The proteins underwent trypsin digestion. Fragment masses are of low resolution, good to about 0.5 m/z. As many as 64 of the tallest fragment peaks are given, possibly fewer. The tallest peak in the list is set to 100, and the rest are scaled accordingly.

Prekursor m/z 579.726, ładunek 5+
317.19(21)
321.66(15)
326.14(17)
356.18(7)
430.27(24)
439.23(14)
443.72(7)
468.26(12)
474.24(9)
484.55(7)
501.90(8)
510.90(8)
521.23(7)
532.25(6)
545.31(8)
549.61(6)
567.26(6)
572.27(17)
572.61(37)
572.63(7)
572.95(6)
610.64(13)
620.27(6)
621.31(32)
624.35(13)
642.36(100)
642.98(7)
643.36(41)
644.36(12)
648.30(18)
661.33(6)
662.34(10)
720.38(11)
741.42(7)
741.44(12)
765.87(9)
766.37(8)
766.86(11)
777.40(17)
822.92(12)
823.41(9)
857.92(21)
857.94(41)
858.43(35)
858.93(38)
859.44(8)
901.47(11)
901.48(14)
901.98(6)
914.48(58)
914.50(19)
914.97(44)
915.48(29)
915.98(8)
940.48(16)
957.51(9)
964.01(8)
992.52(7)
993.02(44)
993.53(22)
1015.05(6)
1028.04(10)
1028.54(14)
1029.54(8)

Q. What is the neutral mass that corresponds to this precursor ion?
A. 2893.594 Da, obtained as 5 × (m/z − 1.00728).

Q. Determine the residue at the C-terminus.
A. K, lysine.

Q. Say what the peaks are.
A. y(6) 642.36 | b(16)^2+ 914.48 | b(18)^2+ 993.02 | b(15)^2+ 857.94 | b(15)^3+ 572.61 | y(4) 430.27 | y(3) 317.19 | y(6)^2+ 321.66 | b(19)^2+ 1028.54 | y(6)-H2O 624.35 | y(7) 741.44 | b(18)^3+ 662.34 | b(4) 474.24 | y(8)-NH3 823.41 | b(13)^2+ 765.87 | b(17)^2+ 964.01 | y(5) 545.31 | b(8)^2+ 501.90

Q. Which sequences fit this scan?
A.
1) MRVSEVYHGRLAMLAIVGAVVPDILGK (prob. 99%)

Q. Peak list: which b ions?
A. b4, b8, b13, b15, b16, b17, b18 and b19.

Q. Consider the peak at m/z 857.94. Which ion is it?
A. The peak at m/z 857.94 belongs to b(15)^2+, i.e. the first 15 residues (MRVSEVYHGRLAMLA), charge 2+.